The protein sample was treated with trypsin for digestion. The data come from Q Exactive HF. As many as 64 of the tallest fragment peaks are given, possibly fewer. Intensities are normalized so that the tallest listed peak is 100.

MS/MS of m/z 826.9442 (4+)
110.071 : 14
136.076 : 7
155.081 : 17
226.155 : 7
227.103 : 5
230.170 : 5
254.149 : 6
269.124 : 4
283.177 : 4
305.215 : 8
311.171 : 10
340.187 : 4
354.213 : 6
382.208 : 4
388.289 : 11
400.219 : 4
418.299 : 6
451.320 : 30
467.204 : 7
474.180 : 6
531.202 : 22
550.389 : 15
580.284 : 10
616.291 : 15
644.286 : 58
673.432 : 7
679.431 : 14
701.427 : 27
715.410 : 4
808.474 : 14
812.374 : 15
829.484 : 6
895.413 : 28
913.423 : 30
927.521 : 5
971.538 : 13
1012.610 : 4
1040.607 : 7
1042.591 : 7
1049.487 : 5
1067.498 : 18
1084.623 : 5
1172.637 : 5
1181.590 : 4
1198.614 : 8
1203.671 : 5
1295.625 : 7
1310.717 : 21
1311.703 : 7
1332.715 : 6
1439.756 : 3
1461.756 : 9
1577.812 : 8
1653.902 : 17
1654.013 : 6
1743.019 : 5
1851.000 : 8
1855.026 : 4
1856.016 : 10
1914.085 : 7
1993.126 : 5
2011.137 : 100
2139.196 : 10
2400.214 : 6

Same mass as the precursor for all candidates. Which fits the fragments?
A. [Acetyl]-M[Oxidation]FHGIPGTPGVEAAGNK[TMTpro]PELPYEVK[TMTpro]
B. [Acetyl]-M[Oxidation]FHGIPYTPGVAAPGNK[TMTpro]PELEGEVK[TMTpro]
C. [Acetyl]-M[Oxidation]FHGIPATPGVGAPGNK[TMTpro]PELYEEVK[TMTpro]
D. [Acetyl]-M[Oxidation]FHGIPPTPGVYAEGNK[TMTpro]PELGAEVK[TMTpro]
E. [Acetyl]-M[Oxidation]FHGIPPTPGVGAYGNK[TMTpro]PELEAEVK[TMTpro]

Answer: C ([Acetyl]-M[Oxidation]FHGIPATPGVGAPGNK[TMTpro]PELYEEVK[TMTpro]).

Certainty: 0.99
Fragment assignments: 110.07 = imm. H; 136.08 = imm. Y; 155.08 = internal PG; 227.10 = internal PE; 254.15 = internal PGV; 269.12 = internal PGN; 305.22 = intact tag; 311.17 = internal PGVG; 340.19 = internal PEL; 382.21 = internal PGVGA; 451.32 = y1; 467.20 = b4-CH4SO; 474.18 = b3; 531.20 = b4; 550.39 = y2; 580.28 = b5-CH4SO; 616.29 = a5; 644.29 = b5; 679.43 = y3; 701.43 = internal PGNK[TMTpro]; 808.47 = y4; 812.37 = b7; 895.41 = b8-H2O; 913.42 = b8; 927.52 = internal PGNK[TMTpro]PE; 971.54 = y5; 1049.49 = b10-H2O; 1067.50 = b10; 1084.62 = y6; 1310.72 = y8; 1743.02 = y9; 1914.09 = y11; 1993.13 = y12-H2O; 2011.14 = y12; 2139.20 = y14